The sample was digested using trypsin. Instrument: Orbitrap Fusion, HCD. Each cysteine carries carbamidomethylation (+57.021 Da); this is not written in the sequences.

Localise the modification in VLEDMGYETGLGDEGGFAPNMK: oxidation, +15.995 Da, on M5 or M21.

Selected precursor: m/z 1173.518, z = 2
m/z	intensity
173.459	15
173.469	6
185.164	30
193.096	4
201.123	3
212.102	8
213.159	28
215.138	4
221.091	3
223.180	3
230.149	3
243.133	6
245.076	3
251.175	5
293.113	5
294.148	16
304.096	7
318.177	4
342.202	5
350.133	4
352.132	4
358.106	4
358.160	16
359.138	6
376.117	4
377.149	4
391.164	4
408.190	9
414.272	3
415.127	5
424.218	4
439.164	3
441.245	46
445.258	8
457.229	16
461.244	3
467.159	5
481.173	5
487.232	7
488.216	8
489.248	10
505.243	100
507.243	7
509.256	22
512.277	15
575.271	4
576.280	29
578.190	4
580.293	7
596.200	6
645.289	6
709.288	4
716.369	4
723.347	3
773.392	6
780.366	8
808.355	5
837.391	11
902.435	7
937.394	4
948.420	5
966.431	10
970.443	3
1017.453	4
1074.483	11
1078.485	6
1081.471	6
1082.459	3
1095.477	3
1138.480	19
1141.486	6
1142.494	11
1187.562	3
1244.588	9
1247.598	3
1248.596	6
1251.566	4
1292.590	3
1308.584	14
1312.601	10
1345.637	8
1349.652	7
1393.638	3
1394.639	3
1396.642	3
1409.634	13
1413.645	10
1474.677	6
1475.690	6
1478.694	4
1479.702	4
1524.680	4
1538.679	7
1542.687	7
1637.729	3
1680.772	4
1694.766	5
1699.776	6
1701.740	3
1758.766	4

The ion evidence from y4 at 505.243, y5 at 576.280 and y11 at 1138.480 matches a modified M21 and not a modification on M5. The position is M21, as in VLEDMGYETGLGDEGGFAPNM[Oxidation]K.

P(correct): 99%
Annotated peaks:
y2 294.148
y3 408.190
y4 505.243
y5 576.280
y6 723.347
y7 780.366
y8 837.391
y9 966.431
y11 1138.480
y12 1251.566
y13 1308.584
y14 1409.634
y15 1538.679
y16 1701.740
y17 1758.766
b2 213.159
b3 342.202
b4 457.229
b6 645.289
b7 808.355
b8 937.394
y2-CH4SO 230.149
y3-NH3 391.164
y4-CH4SO 441.245
y4-H2O 487.232
y4-NH3 488.216
y7-CH4SO 716.369
y8-CH4SO 773.392
y9-CH4SO 902.435
y9-H2O 948.420
y11-CH4SO 1074.483
y12-CH4SO 1187.562
y13-CH4SO 1244.588
y14-CH4SO 1345.637
y15-CH4SO 1474.677
y17-CH4SO 1694.766
a2 185.164
internal-GY-CO 193.096
internal-PN 212.102
internal-LE-CO 215.138
internal-GY 221.091
internal-LE 243.133
internal-ED 245.076
internal-YE 293.113
internal-DMG 304.096
internal-GYE 350.133
internal-MGY 352.132
internal-EDM-H2O 358.106
internal-LED 358.160
internal-PNM[Oxidation] 359.138
internal-EDM 376.117
internal-DMGY 467.159
internal-MGYE 481.173
y15-CH4SO iso1 1475.690